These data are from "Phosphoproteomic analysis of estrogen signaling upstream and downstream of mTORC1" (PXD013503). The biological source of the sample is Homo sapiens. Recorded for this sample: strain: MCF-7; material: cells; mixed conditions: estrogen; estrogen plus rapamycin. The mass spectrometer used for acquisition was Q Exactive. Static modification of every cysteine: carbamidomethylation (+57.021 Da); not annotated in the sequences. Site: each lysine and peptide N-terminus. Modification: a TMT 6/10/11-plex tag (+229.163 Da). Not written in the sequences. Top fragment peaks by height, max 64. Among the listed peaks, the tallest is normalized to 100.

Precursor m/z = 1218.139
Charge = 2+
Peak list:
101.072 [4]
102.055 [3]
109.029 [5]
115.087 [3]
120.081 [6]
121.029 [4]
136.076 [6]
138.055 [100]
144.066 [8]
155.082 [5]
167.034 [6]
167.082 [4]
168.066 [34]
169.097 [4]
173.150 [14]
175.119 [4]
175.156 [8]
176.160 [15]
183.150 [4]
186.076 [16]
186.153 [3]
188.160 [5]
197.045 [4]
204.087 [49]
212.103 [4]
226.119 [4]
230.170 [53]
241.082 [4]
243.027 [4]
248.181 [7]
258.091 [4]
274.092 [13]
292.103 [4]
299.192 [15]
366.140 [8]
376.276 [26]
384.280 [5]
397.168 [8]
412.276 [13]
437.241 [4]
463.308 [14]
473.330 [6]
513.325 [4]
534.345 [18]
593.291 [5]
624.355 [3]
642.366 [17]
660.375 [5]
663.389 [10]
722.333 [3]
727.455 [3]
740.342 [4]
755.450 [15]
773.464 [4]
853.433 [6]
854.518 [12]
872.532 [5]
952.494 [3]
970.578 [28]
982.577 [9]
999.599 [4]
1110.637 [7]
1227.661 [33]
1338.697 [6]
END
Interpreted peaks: cleaved tag = 230.170, y9+ = 1227.661, y7+ = 970.578, y1+ = 376.276, y3+ = 534.345, b4-H3PO4+ = 642.366, b5-H3PO4+ = 755.450, y2+ = 463.308, b2-H3PO4+ = 412.276, b6-H3PO4+ = 854.518, y4+ = 663.389, b7-H3PO4+ = 982.577, b1+ = 397.168, b8-H3PO4+ = 1110.637, b5+ = 853.433, y10-NH3+ = 1338.697, b3-H2O+ = 593.291, b4+ = 740.342, b3-H3PO4+ = 513.325, Q immonium = 101.072, PPIE internal = 437.241, b4-H2O+ = 722.333, E immonium = 102.055, b6+ = 952.494
Call: S[+79.9663]LTELVQQPCPPIEASK
Confidence: 0.99
Close rivals: n/a
PTMs: phosphorylation on S1
Protein's organism: Homo sapiens
Precursor neutral mass: 2434.263 Da
Residues whose order the peaks leave open: L2-E4, P9-C10, P11-I13